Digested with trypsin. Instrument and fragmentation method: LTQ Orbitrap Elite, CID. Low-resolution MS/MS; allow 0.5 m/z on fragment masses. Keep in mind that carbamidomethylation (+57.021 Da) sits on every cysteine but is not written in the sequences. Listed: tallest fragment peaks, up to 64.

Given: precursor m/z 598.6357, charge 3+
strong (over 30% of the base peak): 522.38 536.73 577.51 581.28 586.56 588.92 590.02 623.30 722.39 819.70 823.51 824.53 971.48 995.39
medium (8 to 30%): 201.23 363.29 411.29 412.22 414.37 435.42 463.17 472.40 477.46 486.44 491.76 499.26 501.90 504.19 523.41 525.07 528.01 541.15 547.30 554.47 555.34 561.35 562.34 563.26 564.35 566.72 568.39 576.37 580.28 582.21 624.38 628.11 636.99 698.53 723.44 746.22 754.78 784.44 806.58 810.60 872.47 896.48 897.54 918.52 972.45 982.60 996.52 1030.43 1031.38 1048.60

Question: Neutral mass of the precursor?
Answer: With 1.00728 as the proton mass, (m/z − 1.00728) × 3 = 1792.885 Da.

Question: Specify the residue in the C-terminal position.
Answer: Lysine, i.e. K.

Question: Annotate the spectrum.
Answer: 522.38 (y4), 623.30 (y5 +T), 722.39 (y6 +V), 823.51 (y7 +T), 754.78 (y13^2), 819.70 (y14^2 +E), 872.47 (b8), 971.48 (b9 +V), 486.44 (b9^2), 536.73 (b10^2 +T), 586.56 (b11^2 +V), 636.99 (b12^2 +T), 577.51 (b11-H2O^2), 523.41 (y4 M+1), 624.38 (y5 M+1), 723.44 (y6 M+1), 972.45 (b9 M+1)

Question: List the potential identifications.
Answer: GVEEREDGVTVTFEVK [high]